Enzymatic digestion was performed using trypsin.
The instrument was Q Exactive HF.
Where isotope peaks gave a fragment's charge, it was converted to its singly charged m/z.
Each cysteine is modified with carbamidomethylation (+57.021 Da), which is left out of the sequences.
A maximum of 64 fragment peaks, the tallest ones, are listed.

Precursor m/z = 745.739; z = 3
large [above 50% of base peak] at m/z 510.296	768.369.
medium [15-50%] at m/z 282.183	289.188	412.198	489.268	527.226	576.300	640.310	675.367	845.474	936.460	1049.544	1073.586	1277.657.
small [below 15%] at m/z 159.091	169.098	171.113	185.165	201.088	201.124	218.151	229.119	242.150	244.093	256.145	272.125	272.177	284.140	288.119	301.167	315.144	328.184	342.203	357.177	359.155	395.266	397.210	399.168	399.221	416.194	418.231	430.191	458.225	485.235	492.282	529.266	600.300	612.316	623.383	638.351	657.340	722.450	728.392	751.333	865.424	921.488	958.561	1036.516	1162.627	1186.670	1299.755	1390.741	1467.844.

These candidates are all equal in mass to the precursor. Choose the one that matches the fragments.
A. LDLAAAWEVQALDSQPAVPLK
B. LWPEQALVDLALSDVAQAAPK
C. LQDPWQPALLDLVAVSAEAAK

Choose C, LQDPWQPALLDLVAVSAEAAK. Matched fragment ions of the b and y series: 2 for A, 0 for B and 22 for C.

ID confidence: 99%
Annotated peaks: 159.091 = W immonium, 169.098 = int PA, 171.113 = int VA, 201.088 = int AE, 201.124 = y2-NH3, 218.151 = y2, 229.119 = int LD, 242.150 = b2, 244.093 = int QD, 256.145 = int PW-CO, 272.125 = int AEA, 282.183 = int PAL, 284.140 = int PW, 288.119 = int SAE, 289.188 = y3, 315.144 = int WQ, 342.203 = int LLD, 357.177 = b3, 359.155 = int SAEA, 395.266 = int PALL, 399.168 = int DPW, 412.198 = int PWQ, 418.231 = y4, 489.268 = y5, 510.296 = int PALLD, 527.226 = int QDPW, 576.300 = y6, 612.316 = a5, 640.310 = b5, 675.367 = y7, 728.392 = y8-H2O, 768.369 = b6, 845.474 = y9, 865.424 = b7, 936.460 = b8, 958.561 = y10, 1049.544 = b9, 1073.586 = y11, 1162.627 = b10, 1186.670 = y12, 1277.657 = b11, 1299.755 = y13, 1390.741 = b12, 1467.844 = y15